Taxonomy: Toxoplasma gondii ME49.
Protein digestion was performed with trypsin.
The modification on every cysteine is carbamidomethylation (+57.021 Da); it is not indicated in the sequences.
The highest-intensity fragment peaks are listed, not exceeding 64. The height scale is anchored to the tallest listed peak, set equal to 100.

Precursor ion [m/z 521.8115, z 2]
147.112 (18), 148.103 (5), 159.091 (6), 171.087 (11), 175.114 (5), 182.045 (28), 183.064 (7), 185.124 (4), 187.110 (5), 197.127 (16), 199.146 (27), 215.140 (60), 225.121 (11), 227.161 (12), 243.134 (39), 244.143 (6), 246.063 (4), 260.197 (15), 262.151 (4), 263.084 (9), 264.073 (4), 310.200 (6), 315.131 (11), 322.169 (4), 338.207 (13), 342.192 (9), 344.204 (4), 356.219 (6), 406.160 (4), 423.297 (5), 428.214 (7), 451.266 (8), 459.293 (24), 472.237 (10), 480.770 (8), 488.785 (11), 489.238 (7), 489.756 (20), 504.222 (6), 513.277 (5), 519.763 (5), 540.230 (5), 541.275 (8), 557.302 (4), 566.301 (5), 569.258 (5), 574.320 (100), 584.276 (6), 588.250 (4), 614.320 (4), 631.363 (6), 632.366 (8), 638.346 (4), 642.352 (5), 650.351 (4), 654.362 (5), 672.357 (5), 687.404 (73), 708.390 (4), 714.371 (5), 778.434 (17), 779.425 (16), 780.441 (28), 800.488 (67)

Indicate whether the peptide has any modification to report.
Modifications to report: none.

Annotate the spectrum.
147.112 (y1), 260.197 (y2), 459.293 (y4), 574.320 (y5), 687.404 (y6), 344.204 (y6(2+)), 800.488 (y7), 243.134 (b2), 356.219 (b3), 225.121 (b2-18), 338.207 (b3-18), 215.140 (a2), 315.131 (int. DAQ), 428.214 (int. IDAQ)

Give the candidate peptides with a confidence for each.
* ELLIDAQLK: 99%

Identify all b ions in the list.
b2 and b3.

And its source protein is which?
ATP-binding cassette sub-family F member 1 (TGME49_318710, A0A125YVQ4), residues 235 to 243.

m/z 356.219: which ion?
The peak at m/z 356.219 is the ion b3, which here means the first 3 residues (ELL), charge 1+.